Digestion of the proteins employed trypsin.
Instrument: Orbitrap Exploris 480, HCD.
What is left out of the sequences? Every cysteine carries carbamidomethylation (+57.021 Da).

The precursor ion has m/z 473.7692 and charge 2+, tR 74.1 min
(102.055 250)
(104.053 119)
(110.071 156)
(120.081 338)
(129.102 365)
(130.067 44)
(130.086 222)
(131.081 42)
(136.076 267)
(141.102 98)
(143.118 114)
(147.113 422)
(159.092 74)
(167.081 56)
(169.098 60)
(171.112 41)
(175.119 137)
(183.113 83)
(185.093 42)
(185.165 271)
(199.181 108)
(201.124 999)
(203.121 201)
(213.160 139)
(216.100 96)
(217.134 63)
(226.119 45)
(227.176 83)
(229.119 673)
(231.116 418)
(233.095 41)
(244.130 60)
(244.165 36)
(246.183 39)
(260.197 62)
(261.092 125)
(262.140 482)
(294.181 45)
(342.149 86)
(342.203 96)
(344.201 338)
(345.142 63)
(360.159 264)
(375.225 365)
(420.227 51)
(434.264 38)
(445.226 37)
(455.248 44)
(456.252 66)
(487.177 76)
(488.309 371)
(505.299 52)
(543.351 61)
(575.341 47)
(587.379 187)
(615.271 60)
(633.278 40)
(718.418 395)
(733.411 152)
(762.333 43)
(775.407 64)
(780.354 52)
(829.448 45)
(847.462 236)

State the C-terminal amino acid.
K, that is, lysine.

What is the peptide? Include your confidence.
  VEMVLIDK (high, 99%)

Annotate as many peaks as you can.
imm E 102.055; imm M 104.053; y1-H2O 129.102; y1-NH3 130.086; y1 147.113; internal-VL-CO 185.165; internal-LI-CO 199.181; a2 201.124; internal-MV-CO 203.121; internal-VL 213.160; internal-LI 227.176; b2 229.119; internal-MV 231.116; internal-EM-CO 233.095; y2-H2O 244.130; internal-EM 261.092; y2 262.140; b3-H2O 342.149; internal-LID 342.203; internal-MVL 344.201; b3 360.159; y3 375.225; y4 488.309; y5 587.379; y6 718.418; y7-H2O 829.448; y7 847.462

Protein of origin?
Platelet-activating factor acetylhydrolase alpha subunit-like protein (733103, Q1HQ79), residues 165 to 172.